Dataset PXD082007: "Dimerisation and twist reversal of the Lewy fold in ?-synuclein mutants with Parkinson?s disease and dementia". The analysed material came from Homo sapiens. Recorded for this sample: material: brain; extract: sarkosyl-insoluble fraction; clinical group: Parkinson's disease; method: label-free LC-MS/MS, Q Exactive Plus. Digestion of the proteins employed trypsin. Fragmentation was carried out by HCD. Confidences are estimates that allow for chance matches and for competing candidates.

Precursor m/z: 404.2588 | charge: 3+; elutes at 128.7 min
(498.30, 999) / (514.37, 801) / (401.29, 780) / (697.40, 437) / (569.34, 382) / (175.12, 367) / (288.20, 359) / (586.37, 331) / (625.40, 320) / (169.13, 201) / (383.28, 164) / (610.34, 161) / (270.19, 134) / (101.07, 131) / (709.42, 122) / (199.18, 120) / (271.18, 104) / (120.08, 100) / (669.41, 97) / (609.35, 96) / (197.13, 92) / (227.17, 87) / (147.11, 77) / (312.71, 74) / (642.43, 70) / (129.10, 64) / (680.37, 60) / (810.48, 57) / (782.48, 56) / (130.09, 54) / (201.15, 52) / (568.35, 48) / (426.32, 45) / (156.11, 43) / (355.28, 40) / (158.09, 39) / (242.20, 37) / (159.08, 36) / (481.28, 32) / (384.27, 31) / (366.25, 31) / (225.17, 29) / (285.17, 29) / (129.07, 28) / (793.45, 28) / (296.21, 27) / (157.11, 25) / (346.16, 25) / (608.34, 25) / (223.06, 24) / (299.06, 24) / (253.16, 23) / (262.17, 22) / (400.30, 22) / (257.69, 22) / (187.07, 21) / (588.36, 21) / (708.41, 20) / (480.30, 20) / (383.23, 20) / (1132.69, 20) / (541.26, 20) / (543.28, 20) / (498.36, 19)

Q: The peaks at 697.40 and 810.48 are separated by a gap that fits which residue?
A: Delta = 113.08; match: leucine or isoleucine (L/I) (residue mass 113.08).

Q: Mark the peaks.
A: y1 at 175.12; y2 at 288.20; y3 at 401.29; y3(2+) at 201.15; y4 at 514.37; y4(2+) at 257.69; y5 at 642.43; b2 at 270.19; b3 at 383.28; b4 at 498.30; b5 at 569.34; b5(2+) at 285.17; b6 at 697.40; b7 at 810.48; y1-H2O at 157.11; y1-NH3 at 158.09; y2-NH3 at 271.18; y5-NH3 at 625.40; b2-NH3 at 253.16; b3-NH3 at 366.25; b4-NH3 at 481.28; b6-NH3 at 680.37; a2 at 242.20; a3 at 355.28; a6 at 669.41; a7 at 782.48; int DA-CO at 159.08; int DA at 187.07; int LL-CO at 199.18; int LL at 227.17; Imm-Q at 101.07

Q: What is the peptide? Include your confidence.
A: RLLDAQLLIR
Estimated confidence: confident
Close rivals: -